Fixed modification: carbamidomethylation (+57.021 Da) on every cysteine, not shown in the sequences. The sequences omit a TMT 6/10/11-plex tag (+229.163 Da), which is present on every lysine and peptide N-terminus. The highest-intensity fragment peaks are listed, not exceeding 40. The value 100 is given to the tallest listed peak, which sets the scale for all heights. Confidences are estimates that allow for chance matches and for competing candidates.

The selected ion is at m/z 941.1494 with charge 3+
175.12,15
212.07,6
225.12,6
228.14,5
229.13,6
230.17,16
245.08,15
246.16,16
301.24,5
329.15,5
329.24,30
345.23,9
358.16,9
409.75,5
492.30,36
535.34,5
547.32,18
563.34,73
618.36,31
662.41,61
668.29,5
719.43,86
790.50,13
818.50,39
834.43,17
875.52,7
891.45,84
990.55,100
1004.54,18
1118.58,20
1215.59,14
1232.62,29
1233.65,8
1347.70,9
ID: VYAVGVGDIEDELNNLGSEATTVAR, probability 0.99
Calculated monoisotopic mass: 2820.4344 Da
Mass error: -2.9 ppm
Explained intensity: 96%
Cleavages seen: 19 of 24
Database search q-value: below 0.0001
Protein match: Uncharacterized protein col6a3 isoform X1 (col6a3, A0AC58GGD6)
Position in protein: 12346-12370
Neutral mass: 2820.426 Da
Stretches of unproven order: I9-D11, E12-L13, S18-E19
Fragment assignments:
y1 +R: 175.12
y2 +A: 246.16
y3 +V: 345.23
y5 +TT: 547.32
y6 +A: 618.36
y8 +SE: 834.43
y9 +G: 891.45
y10 +L: 1004.54
y11 +N: 1118.58
y12 +N: 1232.62
b1 +V: 329.24
b2 +Y: 492.30
b3 +A: 563.34
b4 +V: 662.41
b5 +G: 719.43
b6 +V: 818.50
b7 +G: 875.52
b8 +D: 990.55
b11 +IED: 1347.70
y2-NH3: 229.13
y12-NH3: 1215.59
a1: 301.24
a3: 535.34
a6: 790.50
int LN: 228.14
int ED: 245.08
int GVGD: 329.15
int DIE: 358.16
intact tag: 230.17

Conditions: The analysed material came from Danio rerio. Recorded for this sample: material: testis; time: 21 days exposure. Digest: trypsin. Spectra from Q Exactive.